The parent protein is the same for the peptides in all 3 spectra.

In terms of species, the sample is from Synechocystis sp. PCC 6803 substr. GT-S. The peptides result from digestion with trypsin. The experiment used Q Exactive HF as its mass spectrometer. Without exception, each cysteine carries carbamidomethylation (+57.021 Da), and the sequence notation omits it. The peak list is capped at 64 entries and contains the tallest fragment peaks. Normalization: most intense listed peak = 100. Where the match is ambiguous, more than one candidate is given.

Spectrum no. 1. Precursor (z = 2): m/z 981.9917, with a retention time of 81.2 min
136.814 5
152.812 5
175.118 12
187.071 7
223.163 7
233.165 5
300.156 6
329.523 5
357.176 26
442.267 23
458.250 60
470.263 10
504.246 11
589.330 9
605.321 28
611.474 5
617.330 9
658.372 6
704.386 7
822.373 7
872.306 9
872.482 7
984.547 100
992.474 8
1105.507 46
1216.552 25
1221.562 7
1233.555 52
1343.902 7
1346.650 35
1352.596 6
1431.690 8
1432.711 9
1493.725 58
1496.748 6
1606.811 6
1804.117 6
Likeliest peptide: GELGIFIQGNDDVFPWR
Conf.: 99%
Peak identities: 458.250 [y(3)+], 1493.725 [y(12)+], 1233.555 [y(10)+], 1105.507 [y(9)+], 1346.650 [y(11)+], 605.321 [y(4)+], 357.176 [b(4)+], 1216.552 [y(10)-NH3+], 442.267 [a(5)+], 175.118 [y(1)+], 470.263 [b(5)+], 617.330 [b(6)+], 704.386 [y(5)+], 187.071 [b(2)+], 1606.811 [y(13)+], 300.156 [b(3)+]

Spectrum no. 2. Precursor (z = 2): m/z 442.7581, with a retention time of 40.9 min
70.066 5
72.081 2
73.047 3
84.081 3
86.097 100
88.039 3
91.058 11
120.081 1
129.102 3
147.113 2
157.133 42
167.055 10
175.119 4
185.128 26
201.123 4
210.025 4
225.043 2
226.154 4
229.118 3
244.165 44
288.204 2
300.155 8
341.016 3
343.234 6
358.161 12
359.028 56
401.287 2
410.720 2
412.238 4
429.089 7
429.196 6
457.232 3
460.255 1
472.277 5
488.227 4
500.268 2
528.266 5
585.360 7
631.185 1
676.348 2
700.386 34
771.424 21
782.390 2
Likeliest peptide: LADIEVPK
Conf.: 99%
Peak identities: 86.097 [L/I immonium], 244.165 [y(2)+], 157.133 [a(2)+], 700.386 [y(6)+], 185.128 [b(2)+], 771.424 [y(7)+], 358.161 [int(DIE)], 300.155 [b(3)+], 585.360 [y(5)+], 429.196 [int(ADIE)], 343.234 [y(3)+], 70.066 [P immonium], 472.277 [y(4)+], 226.154 [y(2)-H2O+], 201.123 [int(DI-CO)], 84.081 [K-NH3 immonium], 129.102 [y(1)-H2O+], 229.118 [int(DI)], 88.039 [D immonium], 457.232 [int(DIEV)], 147.113 [y(1)+], 72.081 [V immonium]

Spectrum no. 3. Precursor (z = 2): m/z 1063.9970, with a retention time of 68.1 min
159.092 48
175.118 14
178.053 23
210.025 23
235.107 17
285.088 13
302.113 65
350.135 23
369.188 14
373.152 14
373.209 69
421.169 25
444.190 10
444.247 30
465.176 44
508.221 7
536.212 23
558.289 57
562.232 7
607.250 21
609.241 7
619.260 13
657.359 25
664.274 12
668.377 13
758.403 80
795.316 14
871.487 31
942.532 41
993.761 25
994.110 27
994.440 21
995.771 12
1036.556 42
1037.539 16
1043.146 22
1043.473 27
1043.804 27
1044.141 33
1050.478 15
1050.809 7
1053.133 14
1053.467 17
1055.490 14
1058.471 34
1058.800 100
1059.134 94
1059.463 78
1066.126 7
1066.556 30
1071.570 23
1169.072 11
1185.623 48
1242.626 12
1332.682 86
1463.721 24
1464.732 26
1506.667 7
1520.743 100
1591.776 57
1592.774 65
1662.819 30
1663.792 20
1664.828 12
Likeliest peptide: WDYAAGMFNEAITVNAPEK
Conf.: 99%
Peak identities: 1520.743 [y(14)+], 1332.682 [y(12)+], 758.403 [y(7)+], 373.209 [y(3)+], 1592.774 [y(15)+ 13C], 302.113 [b(2)+], 558.289 [y(5)+], 1591.776 [y(15)+], 1185.623 [y(11)+], 159.092 [W immonium], 465.176 [b(3)+], 942.532 [y(9)+], 871.487 [y(8)+], 1662.819 [y(16)+], 444.247 [y(4)+], 1464.732 [y(13)+ 13C], 657.359 [y(6)+], 1463.721 [y(13)+], 1071.570 [y(10)+], 350.135 [int(DYA)], 536.212 [b(4)+], 607.250 [b(5)+], 235.107 [int(YA)], 1055.490 [precursor-NH3++], 795.316 [b(7)+], 664.274 [b(6)+], 508.221 [a(4)+]

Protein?
NAD(P)H-quinone oxidoreductase subunit H (ndhH, P27724).

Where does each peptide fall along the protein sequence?
WDYAAGMFNEAITVNAPEK (70-88), LADIEVPK (89-96), GELGIFIQGNDDVFPWR (336-352).

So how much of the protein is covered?
Covered residues: 44/394 (11%).